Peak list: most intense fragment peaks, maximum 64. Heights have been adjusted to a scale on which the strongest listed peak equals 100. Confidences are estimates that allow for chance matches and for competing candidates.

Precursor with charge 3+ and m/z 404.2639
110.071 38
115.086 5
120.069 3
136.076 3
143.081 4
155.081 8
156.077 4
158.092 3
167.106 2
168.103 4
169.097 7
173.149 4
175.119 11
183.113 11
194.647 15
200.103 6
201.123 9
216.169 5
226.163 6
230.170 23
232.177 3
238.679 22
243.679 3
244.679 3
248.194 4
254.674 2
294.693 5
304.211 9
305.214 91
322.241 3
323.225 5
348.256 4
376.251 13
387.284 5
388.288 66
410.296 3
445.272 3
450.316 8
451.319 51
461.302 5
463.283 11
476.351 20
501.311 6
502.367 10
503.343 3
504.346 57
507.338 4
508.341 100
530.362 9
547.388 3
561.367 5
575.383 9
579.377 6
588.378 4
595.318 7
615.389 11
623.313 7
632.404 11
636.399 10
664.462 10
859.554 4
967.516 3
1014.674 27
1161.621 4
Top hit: K[+304.2071]AAGAGK[+304.2071]
Confidence: 65%
Alternatives: something else - 35%
Measured neutral mass: 1209.770 Da
Fragment ions: y1 (451.319) | y1 2+ (226.163) | y2 (508.341) | y2 2+ (254.674) | y3 (579.377) | y4 (636.399) | b2 (504.346) | b3 (575.383) | b4 (632.404) | y3-H2O (561.367) | a2 (476.351) | a3 (547.388) | int AAG (200.103) | tag ion (305.214)

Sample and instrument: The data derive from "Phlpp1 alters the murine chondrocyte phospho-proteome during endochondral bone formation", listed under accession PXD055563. In terms of species, the sample is from Mus musculus. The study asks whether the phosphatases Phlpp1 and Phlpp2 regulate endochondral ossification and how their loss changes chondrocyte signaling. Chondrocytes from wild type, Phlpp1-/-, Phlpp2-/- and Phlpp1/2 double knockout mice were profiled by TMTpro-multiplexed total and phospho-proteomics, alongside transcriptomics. Sample conditions: material: chondrocytes; extract: total protein (unenriched); fraction: 07. Proteolytic enzyme: trypsin. The instrument was Orbitrap Fusion Lumos.